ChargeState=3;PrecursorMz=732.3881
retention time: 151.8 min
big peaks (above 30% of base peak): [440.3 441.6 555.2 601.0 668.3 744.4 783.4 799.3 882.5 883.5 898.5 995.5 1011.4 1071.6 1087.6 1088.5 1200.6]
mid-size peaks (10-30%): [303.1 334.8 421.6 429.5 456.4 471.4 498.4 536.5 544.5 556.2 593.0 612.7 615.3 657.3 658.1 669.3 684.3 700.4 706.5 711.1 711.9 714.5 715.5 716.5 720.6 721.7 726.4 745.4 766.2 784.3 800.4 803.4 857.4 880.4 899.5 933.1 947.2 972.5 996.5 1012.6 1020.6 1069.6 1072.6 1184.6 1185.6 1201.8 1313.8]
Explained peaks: no ion series assigned
Peptide candidates: not identified

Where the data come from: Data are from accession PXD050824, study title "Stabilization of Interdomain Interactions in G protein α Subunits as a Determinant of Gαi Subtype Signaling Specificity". This one is from Homo sapiens. Proximity-labeling proteomics compared the interaction partners of the closely related G protein subunits Gαi1 and Gαi2 to explain why Gαi1 engages targets such as PDZ-RhoGEF more strongly. Labeled proteins were digested on bead, multiplexed with TMT 11-plex and fractionated, so each run mixes all conditions. The peptides result from digestion with trypsin. The mass spectrometer used was Orbitrap Fusion, with CID as the fragmentation method. Expect fragment mass errors of up to 0.5 m/z.